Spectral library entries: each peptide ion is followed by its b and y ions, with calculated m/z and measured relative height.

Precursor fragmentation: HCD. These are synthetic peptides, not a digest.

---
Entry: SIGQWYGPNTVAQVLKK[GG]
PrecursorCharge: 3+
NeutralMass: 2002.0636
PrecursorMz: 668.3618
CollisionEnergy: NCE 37
peak_mz: [201.123, 258.145, 261.156, 386.203, 389.251, 502.335, 572.283, 601.403, 606.359, 634.870, 729.462, 735.346, 792.367, 800.499, 809.441, 899.567, 1003.463, 1104.511, 1114.658, 1211.711, 1268.732, 1431.795]
ab: [55, 7, 65, 15, 100, 71, 11, 41, 6, 2, 18, 9, 7, 76, 3, 14, 3, 4, 5, 7, 11, 3]
label: ["b2", "b3", "y1", "b4", "y2", "y3", "b5", "y4", "y10^2", "y11^2", "y5", "b6", "b7", "y6", "y13^2", "y7", "b9", "b10", "y9", "y10", "y11", "y12"]

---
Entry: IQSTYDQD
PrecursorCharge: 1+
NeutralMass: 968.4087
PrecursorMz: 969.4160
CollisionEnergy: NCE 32
peak_mz: [242.150, 262.103, 329.182, 377.130, 430.230, 540.194, 593.293, 708.320]
ab: [100, 46, 23, 23, 9, 17, 7, 8]
label: ["b2", "y2", "b3", "y3", "b4", "y4", "b5", "b6"]

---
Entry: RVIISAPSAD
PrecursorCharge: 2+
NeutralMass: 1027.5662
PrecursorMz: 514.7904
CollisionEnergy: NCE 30
peak_mz: [134.045, 205.082, 292.114, 320.711, 369.261, 389.167, 412.753, 460.204, 482.345, 569.377, 640.414, 824.499, 895.536]
ab: [11, 18, 4, 2, 3, 45, 3, 4, 12, 12, 100, 26, 4]
label: ["y1", "y2", "y3", "b6^2", "b3", "y4", "b8^2", "y5", "b4", "b5", "b6", "b8", "b9"]

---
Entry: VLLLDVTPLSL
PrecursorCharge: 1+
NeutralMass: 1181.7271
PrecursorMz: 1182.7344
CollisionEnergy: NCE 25
peak_mz: [213.160, 326.244, 429.271, 530.318, 554.355, 653.423, 744.414, 754.471, 851.524, 964.608, 1051.640]
ab: [7, 12, 69, 46, 36, 44, 7, 100, 12, 16, 23]
label: ["b2", "b3", "y4", "y5", "b5", "b6", "y7", "b7", "b8", "b9", "b10"]

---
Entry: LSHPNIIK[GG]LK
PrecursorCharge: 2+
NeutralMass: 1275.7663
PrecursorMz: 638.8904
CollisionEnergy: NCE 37
peak_mz: [147.113, 201.123, 260.197, 338.182, 470.303, 502.335, 538.832, 549.278, 615.419, 662.362, 728.503, 775.446, 842.546, 939.599, 1017.584]
ab: [19, 5, 12, 39, 13, 44, 9, 5, 21, 14, 11, 11, 20, 100, 5]
label: ["y1", "b2", "y2", "b3", "y7^2", "y3", "y8^2", "b5", "y4", "b6", "y5", "b7", "y6", "y7", "b8"]

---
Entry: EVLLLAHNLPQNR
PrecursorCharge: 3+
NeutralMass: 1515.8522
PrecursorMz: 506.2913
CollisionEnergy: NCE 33
peak_mz: [175.119, 229.118, 257.640, 289.162, 342.202, 417.220, 439.733, 475.252, 514.273, 531.794, 588.336, 627.357, 644.878, 741.400, 878.459, 949.496, 1062.580]
ab: [7, 19, 9, 3, 4, 6, 64, 36, 100, 56, 43, 26, 33, 54, 17, 11, 5]
label: ["y1", "b2", "y4^2", "y2", "b3", "y3", "y7^2", "y8^2", "y4", "y9^2", "y10^2", "y5", "y11^2", "y6", "y7", "y8", "y9"]

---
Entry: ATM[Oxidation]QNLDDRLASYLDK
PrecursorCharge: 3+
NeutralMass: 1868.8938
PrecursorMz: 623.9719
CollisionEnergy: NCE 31
peak_mz: [147.113, 173.092, 262.140, 320.127, 375.224, 448.186, 483.274, 538.287, 540.788, 587.780, 598.301, 623.298, 625.319, 654.843, 696.356, 711.865, 775.894, 849.412, 899.936, 965.541, 1080.568, 1195.595, 1422.722]
ab: [27, 30, 34, 6, 13, 3, 13, 7, 99, 2, 34, 1, 14, 31, 9, 74, 100, 80, 5, 3, 4, 2, 2]
label: ["y1", "b2", "y2", "b3", "y3", "b4", "y8^2", "y4", "y9^2", "b10^2", "y10^2", "b11^2", "y5", "y11^2", "y6", "y12^2", "y13^2", "y14^2", "y15^2", "y8", "y9", "y10", "y12"]

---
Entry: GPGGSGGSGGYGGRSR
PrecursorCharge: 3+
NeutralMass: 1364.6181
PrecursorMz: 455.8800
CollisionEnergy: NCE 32
peak_mz: [155.081, 212.103, 269.124, 356.156, 405.204, 448.720, 477.231, 505.742, 549.258, 577.768, 606.279]
ab: [10, 5, 3, 1, 2, 2, 5, 21, 21, 24, 100]
label: ["b2", "b3", "b4", "b5", "y8^2", "y9^2", "y10^2", "y11^2", "y12^2", "y13^2", "y14^2"]

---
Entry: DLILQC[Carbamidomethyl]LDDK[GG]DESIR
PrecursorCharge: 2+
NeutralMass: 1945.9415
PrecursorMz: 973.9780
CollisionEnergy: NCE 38
peak_mz: [175.119, 229.118, 288.203, 342.202, 375.235, 455.286, 504.278, 619.305, 861.442, 976.469, 1091.496, 1204.580, 1364.611, 1492.670, 1605.754]
ab: [30, 100, 5, 55, 28, 9, 64, 20, 54, 49, 46, 34, 58, 19, 24]
label: ["y1", "b2", "y2", "b3", "y3", "b4", "y4", "y5", "y6", "y7", "y8", "y9", "y10", "y11", "y12"]

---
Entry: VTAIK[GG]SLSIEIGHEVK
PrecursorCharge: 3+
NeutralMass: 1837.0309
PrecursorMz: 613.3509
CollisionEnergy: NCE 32
peak_mz: [147.113, 201.123, 246.181, 272.160, 341.698, 375.224, 406.219, 506.277, 512.283, 569.304, 606.335, 627.382, 682.388, 714.414, 727.404, 783.946, 796.936, 811.431, 819.465, 869.989, 924.515, 1011.547, 1124.631, 1211.663, 1453.801]
ab: [49, 76, 20, 9, 12, 12, 8, 9, 25, 93, 13, 15, 65, 11, 83, 32, 43, 100, 37, 21, 42, 71, 29, 61, 13]
label: ["y1", "b2", "y2", "b3", "y6^2", "y3", "y7^2", "y9^2", "y4", "y5", "y11^2", "b5", "y6", "b6", "y12^2", "y13^2", "b14^2", "y7", "y14^2", "y15^2", "y8", "y9", "y10", "y11", "y12"]

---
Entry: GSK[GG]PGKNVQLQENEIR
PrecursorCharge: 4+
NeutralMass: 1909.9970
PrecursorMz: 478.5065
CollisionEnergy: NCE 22
peak_mz: [145.061, 175.119, 266.148, 271.140, 288.203, 330.669, 337.517, 375.212, 387.199, 394.698, 417.246, 417.898, 441.743, 451.241, 460.913, 484.251, 505.773, 508.942, 515.270, 531.289, 541.941, 562.315, 589.655, 626.344, 660.331, 669.368, 690.865, 747.887, 762.910, 788.390, 812.408, 882.479, 901.474]
ab: [2, 11, 6, 2, 28, 3, 22, 9, 31, 6, 27, 6, 20, 7, 2, 4, 100, 15, 3, 59, 3, 66, 6, 38, 83, 3, 17, 4, 4, 19, 4, 4, 5]
label: ["b2", "y1", "y4^2", "b5^2", "y2", "y5^2", "b9^3", "b10^3", "b3", "y6^2", "y3", "b11^3", "b8^2", "y7^2", "b12^3", "b4", "b9^2", "y13^3", "y8^2", "y4", "b14^3", "b10^2", "y14^3", "b11^2", "y5", "b6", "b12^2", "b13^2", "y13^2", "y6", "b14^2", "b8", "y7"]